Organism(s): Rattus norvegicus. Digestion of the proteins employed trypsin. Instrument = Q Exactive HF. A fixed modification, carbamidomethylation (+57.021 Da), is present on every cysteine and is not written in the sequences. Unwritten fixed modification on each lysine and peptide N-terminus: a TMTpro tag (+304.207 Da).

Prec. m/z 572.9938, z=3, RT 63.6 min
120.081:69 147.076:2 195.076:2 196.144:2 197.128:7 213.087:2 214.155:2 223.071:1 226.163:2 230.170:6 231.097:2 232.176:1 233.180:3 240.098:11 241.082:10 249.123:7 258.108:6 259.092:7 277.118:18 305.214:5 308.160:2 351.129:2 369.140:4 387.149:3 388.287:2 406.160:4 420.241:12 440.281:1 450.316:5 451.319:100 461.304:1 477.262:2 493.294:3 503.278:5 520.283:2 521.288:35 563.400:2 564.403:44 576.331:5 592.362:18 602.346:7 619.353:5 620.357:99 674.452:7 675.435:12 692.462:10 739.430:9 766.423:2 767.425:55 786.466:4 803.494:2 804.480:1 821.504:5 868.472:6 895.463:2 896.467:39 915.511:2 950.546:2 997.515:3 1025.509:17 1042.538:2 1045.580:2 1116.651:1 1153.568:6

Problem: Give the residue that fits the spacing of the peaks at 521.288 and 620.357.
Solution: Delta = 99.069; match: valine (V) (residue mass 99.068).

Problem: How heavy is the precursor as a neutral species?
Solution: M = (m/z − 1.00728) × 3 = 1715.960 Da.

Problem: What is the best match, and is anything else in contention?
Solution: DTVFEEQIK
Assignment confidence: 0.99

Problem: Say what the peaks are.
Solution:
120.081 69 F immonium
147.076 2 ?
195.076 2 ?
196.144 2 ?
197.128 7 ?
213.087 2 ?
214.155 2 ?
223.071 1 ?
226.163 2 y1 2+
230.170 6 ?
231.097 2 internal EE-CO
232.176 1 ?
233.180 3 ?
240.098 11 internal EQ-H2O
241.082 10 internal EE-H2O
249.123 7 internal FE-CO
258.108 6 internal EQ
259.092 7 internal EE
277.118 18 internal FE
305.214 5 intact tag
308.160 2 ?
351.129 2 ?
369.140 4 internal EEQ-H2O
387.149 3 internal EEQ
388.287 2 ?
406.160 4 internal FEE
420.241 12 b1
440.281 1 ?
450.316 5 ?
451.319 100 y1
461.304 1 ?
477.262 2 ?
493.294 3 a2
503.278 5 b2-H2O
520.283 2 ?
521.288 35 b2
563.400 2 ?
564.403 44 y2
576.331 5 ?
592.362 18 a3
602.346 7 b3-H2O
619.353 5 ?
620.357 99 b3
674.452 7 y3-H2O
675.435 12 y3-NH3
692.462 10 y3
739.430 9 a4
766.423 2 ?
767.425 55 b4
786.466 4 ?
803.494 2 y4-H2O
804.480 1 y4-NH3
821.504 5 y4
868.472 6 a5
895.463 2 ?
896.467 39 b5
915.511 2 ?
950.546 2 y5
997.515 3 a6
1025.509 17 b6
1042.538 2 ?
1045.580 2 ?
1116.651 1 ?
1153.568 6 b7

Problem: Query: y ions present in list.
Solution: y1, y2, y3, y4 and y5.

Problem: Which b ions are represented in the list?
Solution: b1, b2, b3, b4, b5, b6 and b7.

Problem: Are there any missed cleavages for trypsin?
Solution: None.

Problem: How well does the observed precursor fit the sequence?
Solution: Calculated m/z 572.9936 implies an error of +0.3 ppm.